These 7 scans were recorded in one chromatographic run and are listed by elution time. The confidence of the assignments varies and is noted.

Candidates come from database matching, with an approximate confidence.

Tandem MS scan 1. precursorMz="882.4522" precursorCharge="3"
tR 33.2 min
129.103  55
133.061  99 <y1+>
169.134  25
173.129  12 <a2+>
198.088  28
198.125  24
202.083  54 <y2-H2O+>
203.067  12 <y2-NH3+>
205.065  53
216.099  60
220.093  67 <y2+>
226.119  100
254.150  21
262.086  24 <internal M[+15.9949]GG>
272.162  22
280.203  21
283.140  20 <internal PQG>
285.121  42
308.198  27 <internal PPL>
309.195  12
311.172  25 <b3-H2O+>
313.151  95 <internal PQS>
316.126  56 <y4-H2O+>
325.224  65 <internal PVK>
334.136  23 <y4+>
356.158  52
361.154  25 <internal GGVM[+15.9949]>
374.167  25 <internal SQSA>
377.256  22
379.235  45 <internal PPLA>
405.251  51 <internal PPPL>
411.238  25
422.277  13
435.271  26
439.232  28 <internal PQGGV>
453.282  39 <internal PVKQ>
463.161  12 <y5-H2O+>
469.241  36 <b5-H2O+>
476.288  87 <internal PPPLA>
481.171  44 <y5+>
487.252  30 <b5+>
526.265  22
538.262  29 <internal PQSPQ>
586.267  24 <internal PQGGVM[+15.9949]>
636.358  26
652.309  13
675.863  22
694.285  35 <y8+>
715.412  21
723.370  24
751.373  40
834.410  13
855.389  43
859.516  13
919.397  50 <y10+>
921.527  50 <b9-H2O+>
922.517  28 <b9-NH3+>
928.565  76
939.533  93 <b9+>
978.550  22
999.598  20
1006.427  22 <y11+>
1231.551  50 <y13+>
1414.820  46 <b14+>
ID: ISQSAPVKQPPPLAPQSPQGGVM[+15.9949]GGSN
P(correct): 90%
Could also be: n/a
Organism: Homo sapiens | Specificity: one end was not made by the enzyme

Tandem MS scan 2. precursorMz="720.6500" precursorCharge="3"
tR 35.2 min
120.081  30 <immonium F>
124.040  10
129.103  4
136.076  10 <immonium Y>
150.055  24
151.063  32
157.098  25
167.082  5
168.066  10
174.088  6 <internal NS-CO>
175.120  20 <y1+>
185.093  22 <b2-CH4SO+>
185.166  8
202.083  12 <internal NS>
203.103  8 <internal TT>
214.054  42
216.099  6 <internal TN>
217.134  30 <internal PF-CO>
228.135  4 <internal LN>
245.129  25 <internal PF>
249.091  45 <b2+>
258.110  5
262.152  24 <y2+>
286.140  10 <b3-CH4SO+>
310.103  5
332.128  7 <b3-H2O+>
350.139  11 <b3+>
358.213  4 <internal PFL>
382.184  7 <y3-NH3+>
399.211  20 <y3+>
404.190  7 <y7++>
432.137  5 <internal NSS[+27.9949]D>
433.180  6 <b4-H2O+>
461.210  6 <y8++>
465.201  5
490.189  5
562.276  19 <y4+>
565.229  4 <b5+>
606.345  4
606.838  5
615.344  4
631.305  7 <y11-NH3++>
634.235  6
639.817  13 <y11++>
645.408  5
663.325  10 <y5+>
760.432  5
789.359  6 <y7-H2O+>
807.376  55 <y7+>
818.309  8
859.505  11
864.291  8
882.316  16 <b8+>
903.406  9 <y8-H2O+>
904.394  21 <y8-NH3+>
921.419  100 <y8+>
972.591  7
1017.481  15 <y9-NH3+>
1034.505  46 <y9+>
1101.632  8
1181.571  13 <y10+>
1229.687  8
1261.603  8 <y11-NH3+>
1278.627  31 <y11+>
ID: TM[+15.9949]TTNSS[+27.9949]DPFLNSGTYHSR
P(correct): 45%
Could also be: TM[+15.9949]TTNS[+27.9949]SDPFLNSGTYHSR (prob. 45%); anything else (prob. 10%)
The site of the modification is ambiguous.
Organism: Homo sapiens

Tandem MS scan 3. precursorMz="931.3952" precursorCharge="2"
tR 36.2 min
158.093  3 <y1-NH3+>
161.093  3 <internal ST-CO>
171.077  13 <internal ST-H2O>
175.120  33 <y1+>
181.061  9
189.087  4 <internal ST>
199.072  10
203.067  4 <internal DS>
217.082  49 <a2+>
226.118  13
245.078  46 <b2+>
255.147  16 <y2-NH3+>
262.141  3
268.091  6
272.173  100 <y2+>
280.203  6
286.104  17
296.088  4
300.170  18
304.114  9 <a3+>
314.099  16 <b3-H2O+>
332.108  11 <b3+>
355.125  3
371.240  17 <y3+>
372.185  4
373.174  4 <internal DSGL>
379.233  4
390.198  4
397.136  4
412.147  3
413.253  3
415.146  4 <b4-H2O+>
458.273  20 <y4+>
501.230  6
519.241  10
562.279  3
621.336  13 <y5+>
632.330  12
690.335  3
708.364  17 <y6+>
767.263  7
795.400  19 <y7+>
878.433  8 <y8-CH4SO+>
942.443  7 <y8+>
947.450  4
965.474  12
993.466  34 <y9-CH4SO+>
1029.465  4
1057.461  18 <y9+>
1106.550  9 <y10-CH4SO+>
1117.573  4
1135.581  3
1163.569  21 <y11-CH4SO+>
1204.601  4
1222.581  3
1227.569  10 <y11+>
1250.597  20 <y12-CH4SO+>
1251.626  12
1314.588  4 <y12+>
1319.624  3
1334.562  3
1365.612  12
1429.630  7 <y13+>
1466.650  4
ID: DESTDSGLS[+27.9949]M[+15.9949]SSYSVPR
P(correct): 90%
Could also be: n/a
Organism: Homo sapiens

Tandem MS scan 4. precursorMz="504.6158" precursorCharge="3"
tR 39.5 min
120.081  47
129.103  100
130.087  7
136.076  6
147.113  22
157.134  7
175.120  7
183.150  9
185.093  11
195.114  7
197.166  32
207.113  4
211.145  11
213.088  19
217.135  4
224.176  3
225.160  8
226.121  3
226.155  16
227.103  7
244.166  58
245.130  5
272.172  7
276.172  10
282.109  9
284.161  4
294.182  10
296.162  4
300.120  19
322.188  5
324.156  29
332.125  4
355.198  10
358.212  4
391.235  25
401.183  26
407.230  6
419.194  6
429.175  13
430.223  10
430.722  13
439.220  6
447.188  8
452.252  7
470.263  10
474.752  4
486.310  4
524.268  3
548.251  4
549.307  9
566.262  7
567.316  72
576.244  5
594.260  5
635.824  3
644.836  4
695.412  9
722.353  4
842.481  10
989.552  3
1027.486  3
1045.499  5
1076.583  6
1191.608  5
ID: no reliable match

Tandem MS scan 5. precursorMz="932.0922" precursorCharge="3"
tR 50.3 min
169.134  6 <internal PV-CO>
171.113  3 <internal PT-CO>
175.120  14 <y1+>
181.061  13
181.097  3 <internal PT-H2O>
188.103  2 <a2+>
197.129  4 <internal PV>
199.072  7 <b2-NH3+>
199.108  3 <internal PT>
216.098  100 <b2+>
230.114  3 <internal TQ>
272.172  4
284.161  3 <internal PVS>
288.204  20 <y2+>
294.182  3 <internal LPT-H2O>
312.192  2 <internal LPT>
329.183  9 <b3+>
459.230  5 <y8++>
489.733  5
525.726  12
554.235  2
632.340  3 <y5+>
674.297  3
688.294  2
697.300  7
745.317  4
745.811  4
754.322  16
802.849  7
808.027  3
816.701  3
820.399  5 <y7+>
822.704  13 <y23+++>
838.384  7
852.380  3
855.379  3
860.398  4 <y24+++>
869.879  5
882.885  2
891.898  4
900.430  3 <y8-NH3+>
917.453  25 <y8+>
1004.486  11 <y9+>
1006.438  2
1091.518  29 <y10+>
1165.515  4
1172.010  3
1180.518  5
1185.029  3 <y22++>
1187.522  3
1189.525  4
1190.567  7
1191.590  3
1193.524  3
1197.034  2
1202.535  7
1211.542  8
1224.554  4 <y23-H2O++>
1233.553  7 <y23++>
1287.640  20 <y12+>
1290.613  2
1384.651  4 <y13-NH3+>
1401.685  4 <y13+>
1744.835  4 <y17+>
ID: SQLPTLEQDGGTQNPVSSPGMSQELR with a calcium ion in place of two protons (+37.947 Da) (unlocalised)
P(correct): 90%
Could also be: n/a
Organism: Homo sapiens

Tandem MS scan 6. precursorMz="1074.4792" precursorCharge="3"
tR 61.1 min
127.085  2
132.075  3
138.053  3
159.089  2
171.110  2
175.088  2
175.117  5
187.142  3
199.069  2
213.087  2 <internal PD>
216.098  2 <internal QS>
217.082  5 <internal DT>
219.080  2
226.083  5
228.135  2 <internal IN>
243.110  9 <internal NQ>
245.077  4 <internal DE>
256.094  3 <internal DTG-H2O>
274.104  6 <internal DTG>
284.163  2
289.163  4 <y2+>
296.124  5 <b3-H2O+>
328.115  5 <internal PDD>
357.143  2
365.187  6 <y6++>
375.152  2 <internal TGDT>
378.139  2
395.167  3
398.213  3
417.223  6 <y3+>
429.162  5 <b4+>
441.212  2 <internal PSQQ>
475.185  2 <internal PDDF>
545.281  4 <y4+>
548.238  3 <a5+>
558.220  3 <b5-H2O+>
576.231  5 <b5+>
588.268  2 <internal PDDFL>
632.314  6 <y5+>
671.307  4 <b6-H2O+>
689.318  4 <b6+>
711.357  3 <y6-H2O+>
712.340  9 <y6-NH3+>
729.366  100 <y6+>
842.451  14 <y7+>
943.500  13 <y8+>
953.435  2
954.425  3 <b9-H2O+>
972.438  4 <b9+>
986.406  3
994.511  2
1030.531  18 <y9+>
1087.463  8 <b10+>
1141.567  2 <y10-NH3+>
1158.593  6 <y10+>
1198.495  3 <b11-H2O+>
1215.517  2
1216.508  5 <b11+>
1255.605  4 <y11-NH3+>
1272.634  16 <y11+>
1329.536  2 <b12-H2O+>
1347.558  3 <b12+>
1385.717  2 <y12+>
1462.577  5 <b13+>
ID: TPDDFLN[-17.0265]SVDEMDTGDTINQSTLPSQQNR
P(correct): 70%
Could also be: anything else (prob. 30%)

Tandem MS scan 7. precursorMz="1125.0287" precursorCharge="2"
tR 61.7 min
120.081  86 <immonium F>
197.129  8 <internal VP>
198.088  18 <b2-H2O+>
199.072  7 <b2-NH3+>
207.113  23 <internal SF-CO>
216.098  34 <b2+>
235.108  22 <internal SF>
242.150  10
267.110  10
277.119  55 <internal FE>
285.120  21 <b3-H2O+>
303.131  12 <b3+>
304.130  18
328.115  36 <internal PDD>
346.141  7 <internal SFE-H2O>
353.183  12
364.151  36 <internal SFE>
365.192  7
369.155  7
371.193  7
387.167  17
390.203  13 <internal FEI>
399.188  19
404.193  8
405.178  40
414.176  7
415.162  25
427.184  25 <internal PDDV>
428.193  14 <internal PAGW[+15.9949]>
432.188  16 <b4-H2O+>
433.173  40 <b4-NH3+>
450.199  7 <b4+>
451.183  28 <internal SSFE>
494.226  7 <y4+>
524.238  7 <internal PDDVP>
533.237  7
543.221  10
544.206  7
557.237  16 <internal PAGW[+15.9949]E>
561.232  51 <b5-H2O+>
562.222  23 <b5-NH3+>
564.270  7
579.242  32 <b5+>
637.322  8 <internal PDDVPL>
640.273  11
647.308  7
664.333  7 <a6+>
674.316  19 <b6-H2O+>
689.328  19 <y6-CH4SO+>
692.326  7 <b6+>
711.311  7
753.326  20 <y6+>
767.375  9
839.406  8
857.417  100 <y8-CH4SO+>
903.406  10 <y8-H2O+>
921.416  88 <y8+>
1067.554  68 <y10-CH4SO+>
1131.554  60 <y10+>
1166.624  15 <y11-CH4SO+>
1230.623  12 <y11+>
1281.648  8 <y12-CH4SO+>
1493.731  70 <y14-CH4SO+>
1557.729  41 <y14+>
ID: QSSFEIPDDVPLPAGW[+15.9949]EM[+15.9949]AK
P(correct): 75%
Could also be: anything else (prob. 25%)

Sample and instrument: The analysed material came from Homo sapiens. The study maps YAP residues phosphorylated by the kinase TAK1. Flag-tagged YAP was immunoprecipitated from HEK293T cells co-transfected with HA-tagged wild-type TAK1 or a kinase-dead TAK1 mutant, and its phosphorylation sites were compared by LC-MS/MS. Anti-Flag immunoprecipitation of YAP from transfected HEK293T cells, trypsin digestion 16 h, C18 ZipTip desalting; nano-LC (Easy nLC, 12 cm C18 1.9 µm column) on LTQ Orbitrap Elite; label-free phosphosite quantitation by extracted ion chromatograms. For digestion, trypsin was used. MS/MS on LTQ Orbitrap Elite, fragmentation by HCD.